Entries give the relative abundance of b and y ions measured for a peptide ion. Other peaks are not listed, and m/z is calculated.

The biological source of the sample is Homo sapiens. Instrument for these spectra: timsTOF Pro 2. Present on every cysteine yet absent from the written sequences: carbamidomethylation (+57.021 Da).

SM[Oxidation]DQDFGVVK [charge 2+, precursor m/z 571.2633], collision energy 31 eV
235.075 35 b2
246.181 40 y2
345.250 24 y3
350.102 57 b3
402.271 37 y4
549.340 40 y5
593.187 38 b5
664.366 58 y6
740.256 20 b6
792.425 34 y7
896.345 47 b8
907.452 100 y8
1054.487 35 y9

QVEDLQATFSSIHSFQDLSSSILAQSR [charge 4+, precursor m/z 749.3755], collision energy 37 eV
344.211 36 y6++
357.177 18 b3
390.210 21 y3
461.247 64 y4
472.204 40 b4
574.331 100 y5
585.288 18 b5
687.415 9 y6
713.346 8 b6
774.447 16 y7
784.384 18 b7
861.479 24 y8
885.431 14 b8
894.966 16 y16++
948.511 18 y9
967.450 15 b17++
1055.532 12 y19++
1176.622 10 y11

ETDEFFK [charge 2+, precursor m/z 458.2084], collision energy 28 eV
294.181 78 y2
346.124 30 b3
441.250 25 y3
570.292 100 y4
685.319 63 y5
786.367 34 y6

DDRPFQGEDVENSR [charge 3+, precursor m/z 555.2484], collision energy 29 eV
360.170 59 y6++
376.194 33 y3
387.162 43 b3
484.215 64 b4
505.237 100 y4
604.305 67 y5
631.283 29 b5
717.342 51 y12++
719.332 66 y6
759.342 52 b6
816.363 28 b7
848.374 45 y7
905.396 14 y8
945.406 30 b8
1060.433 29 b9

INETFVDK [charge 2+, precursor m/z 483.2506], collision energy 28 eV
262.140 10 y2
357.177 13 b3
361.208 34 y3
458.225 10 b4
508.277 33 y4
605.293 21 b5
609.324 27 y5
738.367 51 y6
819.388 20 b7
852.410 100 y7

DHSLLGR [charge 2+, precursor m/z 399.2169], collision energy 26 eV
253.093 44 b2
340.125 31 b3
345.224 33 y3
453.209 53 b4
458.309 44 y4
545.341 100 y5
682.399 9 y6

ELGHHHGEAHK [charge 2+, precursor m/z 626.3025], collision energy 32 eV
284.172 100 y2
355.209 93 y3
437.214 19 b4
541.273 61 y5
574.273 74 b5
678.332 80 y6
815.391 78 y7
968.433 76 b9

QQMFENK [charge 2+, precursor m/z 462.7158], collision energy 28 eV
257.124 45 b2
261.156 62 y2
388.165 36 b3
390.198 59 y3
537.267 88 y4
664.276 46 b5
668.307 100 y5
778.319 32 b6
796.366 48 y6

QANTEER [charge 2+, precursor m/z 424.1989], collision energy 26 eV
304.162 89 y2
415.194 100 b4
433.204 36 y3
534.252 88 y4
544.236 61 b5
648.295 30 y5
719.332 61 y6

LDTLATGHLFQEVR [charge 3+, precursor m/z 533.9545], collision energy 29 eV
229.118 37 b2
274.187 53 y2
330.166 36 b3
403.230 18 y3
464.754 53 y7++
493.264 45 y8++
531.289 10 y4
543.788 40 y9++
579.307 100 y10++
635.849 51 y11++
678.357 24 y5
686.373 23 y12++
743.886 17 y13++
791.441 34 y6
809.415 17 b8
928.500 9 y7
985.521 22 y8
1086.569 9 y9

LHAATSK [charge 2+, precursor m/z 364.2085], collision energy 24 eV
234.145 100 y2
251.150 51 b2
322.187 29 b3
335.193 55 y3
393.224 45 b4
406.230 29 y4
477.267 71 y5
494.272 26 b5
581.304 8 b6
614.326 15 y6

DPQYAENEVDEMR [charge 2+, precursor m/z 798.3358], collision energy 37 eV
341.146 100 b3
435.202 47 y3
504.209 71 b4
550.229 94 y4
575.246 90 b5
649.297 97 y5
704.289 62 b6
778.340 57 y6
892.383 62 y7
1021.425 31 y8
1092.463 75 y9

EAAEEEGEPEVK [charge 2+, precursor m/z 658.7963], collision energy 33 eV
272.124 31 b3
401.167 15 b4
472.277 100 y4
530.209 12 b5
601.319 22 y5
658.341 34 y6
659.252 5 b6
716.273 17 b7
787.383 46 y7
845.316 22 b8
916.426 48 y8
1045.468 4 y9
1116.505 11 y10

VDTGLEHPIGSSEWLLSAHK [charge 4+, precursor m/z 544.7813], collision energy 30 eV
215.103 18 b2
284.172 33 y2
355.209 34 y3
427.748 48 y7++
442.241 46 y4
492.269 8 y8++
510.261 16 b10++
555.325 100 y5
597.293 27 b12++
668.409 60 y6
712.880 28 y13++
752.357 42 b7
845.931 25 y15++
854.488 43 y7
902.473 16 y16++
930.984 23 y17++